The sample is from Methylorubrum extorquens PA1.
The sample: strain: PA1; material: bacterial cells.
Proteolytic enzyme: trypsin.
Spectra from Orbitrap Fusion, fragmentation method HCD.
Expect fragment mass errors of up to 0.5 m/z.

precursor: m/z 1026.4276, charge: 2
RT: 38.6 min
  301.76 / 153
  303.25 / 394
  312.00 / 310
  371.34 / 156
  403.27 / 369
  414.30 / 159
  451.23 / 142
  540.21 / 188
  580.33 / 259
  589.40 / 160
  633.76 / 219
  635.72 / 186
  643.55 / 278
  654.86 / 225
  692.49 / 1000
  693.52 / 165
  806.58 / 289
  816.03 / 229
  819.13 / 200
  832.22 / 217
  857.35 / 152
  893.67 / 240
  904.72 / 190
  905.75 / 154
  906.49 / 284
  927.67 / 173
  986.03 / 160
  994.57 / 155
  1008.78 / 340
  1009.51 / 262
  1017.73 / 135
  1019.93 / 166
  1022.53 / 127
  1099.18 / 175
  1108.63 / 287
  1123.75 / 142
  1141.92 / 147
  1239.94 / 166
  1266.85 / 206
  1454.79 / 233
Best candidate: YGM(ox)TETNMNTSNPYEGAR (0.80); alternatively YGMTETNM(ox)NTSNPYEGAR (0.10)
Neutral mass: 2050.841 Da
Peak annotations for the first candidate: 692.49 (y6), 303.25 (y3), 806.58 (y7), 1108.63 (y10), 580.33 (b5-18), 893.67 (y8), 1454.79 (y13), 693.52 (y6 13C), 414.30 (y4-18), 994.57 (y9), 451.23 (b4-18), 1017.73 (p-18^2+)